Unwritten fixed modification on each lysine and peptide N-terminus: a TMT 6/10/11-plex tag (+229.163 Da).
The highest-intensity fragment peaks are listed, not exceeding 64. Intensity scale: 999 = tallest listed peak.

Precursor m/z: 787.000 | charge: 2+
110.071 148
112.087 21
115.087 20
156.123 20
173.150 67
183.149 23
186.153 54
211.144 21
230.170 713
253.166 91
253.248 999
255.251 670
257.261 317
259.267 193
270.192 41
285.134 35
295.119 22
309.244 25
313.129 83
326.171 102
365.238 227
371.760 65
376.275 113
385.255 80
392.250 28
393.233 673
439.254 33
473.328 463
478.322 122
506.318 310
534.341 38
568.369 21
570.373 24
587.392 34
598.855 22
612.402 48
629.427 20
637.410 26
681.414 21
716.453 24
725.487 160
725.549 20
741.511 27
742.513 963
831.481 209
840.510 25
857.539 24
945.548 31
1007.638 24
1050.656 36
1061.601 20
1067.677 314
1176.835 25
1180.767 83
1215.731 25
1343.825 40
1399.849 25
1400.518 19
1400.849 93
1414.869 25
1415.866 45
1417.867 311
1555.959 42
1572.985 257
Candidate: YLPLDLRPK
Confidence: 0.99
Alternatives: none close
Calculated mass: 1571.9805 Da; Bond coverage: 7 of 8; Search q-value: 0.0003
Fragment assignments: 742.513 -> y4+, 230.170 -> tag ion, 393.233 -> b1+, 473.328 -> y2+, 1067.677 -> y7+, 506.318 -> b2+, 1572.985 -> prec+, 365.238 -> a1+, 831.481 -> b5+, 725.487 -> y4-NH3+, 478.322 -> a2+, 376.275 -> y1+, 326.171 -> internal-PLD, 1180.767 -> y8+, 371.760 -> y4++, 612.402 -> y3-NH3+, 270.192 -> internal-LR, 534.341 -> y7++, 1050.656 -> y7-NH3+, 439.254 -> internal-LPLD, 840.510 -> y5-NH3+, 857.539 -> y5+, 716.453 -> b4+, 183.149 -> internal-LP-CO, 211.144 -> internal-LP, 112.087 -> imm(R-NH3), 629.427 -> y3+

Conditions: Taxonomy: Lathyrus oleraceus subsp. oleraceus. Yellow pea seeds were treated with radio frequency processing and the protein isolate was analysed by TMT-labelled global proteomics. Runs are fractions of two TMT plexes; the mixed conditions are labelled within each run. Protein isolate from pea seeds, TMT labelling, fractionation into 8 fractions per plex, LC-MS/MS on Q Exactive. Recorded for this sample: material: seed protein isolate. For digestion, trypsin was used. Source instrument: Q Exactive.